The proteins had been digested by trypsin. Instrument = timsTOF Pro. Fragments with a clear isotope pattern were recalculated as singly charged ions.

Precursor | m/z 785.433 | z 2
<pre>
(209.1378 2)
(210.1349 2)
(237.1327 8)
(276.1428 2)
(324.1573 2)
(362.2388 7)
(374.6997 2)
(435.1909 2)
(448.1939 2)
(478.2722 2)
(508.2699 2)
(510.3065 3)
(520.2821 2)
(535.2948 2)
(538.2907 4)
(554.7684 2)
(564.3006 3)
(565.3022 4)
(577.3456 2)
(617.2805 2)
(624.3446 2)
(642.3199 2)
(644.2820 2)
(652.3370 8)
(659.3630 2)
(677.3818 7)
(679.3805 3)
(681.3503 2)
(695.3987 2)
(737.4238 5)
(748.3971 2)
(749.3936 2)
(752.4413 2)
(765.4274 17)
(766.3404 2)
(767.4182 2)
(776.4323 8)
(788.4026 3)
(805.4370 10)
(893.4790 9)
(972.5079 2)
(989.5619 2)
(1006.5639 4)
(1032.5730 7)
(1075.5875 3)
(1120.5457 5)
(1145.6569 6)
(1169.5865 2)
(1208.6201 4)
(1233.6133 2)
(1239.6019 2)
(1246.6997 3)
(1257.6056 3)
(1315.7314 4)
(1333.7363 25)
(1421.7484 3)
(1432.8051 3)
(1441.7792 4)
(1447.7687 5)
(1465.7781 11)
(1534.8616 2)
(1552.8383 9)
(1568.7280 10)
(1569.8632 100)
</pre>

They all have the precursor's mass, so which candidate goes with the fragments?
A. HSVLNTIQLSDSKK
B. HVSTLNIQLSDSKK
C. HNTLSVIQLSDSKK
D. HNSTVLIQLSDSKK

B. The b and y ion matches total 11 for A, 16 for B, 10 for C and 10 for D.

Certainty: almost certain
Assignments: 1569.86: prec; 1333.74: y12; 765.43: b7; 805.44: y7; 893.48: b8; 652.34: b6; 237.13: b2; 776.43: prec-H2O^2; 362.24: y3; 677.38: y6; 1032.57: y9; 1145.66: y10; 737.42: a7; 538.29: b5; 1006.56: b9; 1208.62: b11; 1315.73: y12-H2O; 1432.81: y13; 564.30: y5; 1246.70: y11; 1075.59: b10-H2O; 788.40: y7-NH3; 624.34: a6; 748.40: b7-NH3; 520.28: b5-H2O; 508.27: y9-NH3^2; 374.70: b7-NH3^2; 209.14: a2; 659.36: y6-H2O